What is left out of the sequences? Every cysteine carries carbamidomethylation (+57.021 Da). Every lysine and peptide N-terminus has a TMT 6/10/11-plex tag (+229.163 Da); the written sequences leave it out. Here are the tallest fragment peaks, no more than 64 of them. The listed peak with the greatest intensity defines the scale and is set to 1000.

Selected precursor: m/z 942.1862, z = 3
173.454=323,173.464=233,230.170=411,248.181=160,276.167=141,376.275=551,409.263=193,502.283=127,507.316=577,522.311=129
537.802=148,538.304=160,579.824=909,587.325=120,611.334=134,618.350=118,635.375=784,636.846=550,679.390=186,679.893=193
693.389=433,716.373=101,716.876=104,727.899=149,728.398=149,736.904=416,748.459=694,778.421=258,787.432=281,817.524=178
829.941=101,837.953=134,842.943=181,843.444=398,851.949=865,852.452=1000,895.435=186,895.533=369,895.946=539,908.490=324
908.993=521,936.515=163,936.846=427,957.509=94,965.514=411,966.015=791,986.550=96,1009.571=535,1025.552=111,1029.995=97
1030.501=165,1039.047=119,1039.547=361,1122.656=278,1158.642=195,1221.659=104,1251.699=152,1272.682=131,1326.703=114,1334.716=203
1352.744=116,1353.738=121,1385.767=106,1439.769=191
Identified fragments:
y1 376.28
y2 507.32
y3 635.38
y4 748.46
y5 895.53
y6 1009.57
y7 1122.66
y8 1251.70
y9 1352.74
y10 1439.77
b3 817.52
b3²⁺ 409.26
b5²⁺ 522.31
b6 1158.64
b6²⁺ 579.82
b7 1272.68
b7²⁺ 636.85
b8 1385.77
b8²⁺ 693.39
b9²⁺ 736.90
b10²⁺ 787.43
b11²⁺ 851.95
b12²⁺ 908.49
b13²⁺ 965.51
b14²⁺ 1039.05
y3-NH3 618.35
b9-H2O²⁺ 727.90
b10-H2O²⁺ 778.42
b11-H2O²⁺ 842.94
b11-NH3²⁺ 843.44
prec-NH3³⁺ 936.52
intact tag 230.17
b9-H2O²⁺ isotope 728.40
b11²⁺ isotope 852.45
b12²⁺ isotope 908.99
prec-NH3³⁺ isotope 936.85
b13²⁺ isotope 966.02
y9 isotope 1353.74
Peptide call: TKEPEDNLSTELNFLQMK - 99%
Modifications: only the fixed ones | Precursor mass error: +2.5 ppm | Explained intensity: 76% | Cleavages seen: 14 of 17 | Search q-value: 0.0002 | Neutral mass: 2823.537 Da | Residues the ladder does not order: T1-E3, P4-E5

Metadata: The sample was sourced from Homo sapiens. Conditions of this sample: material: sperm from semen; clinical group: normal. Proteins were subjected to digestion with trypsin. MS instrument: Orbitrap Fusion | fragmentation: HCD.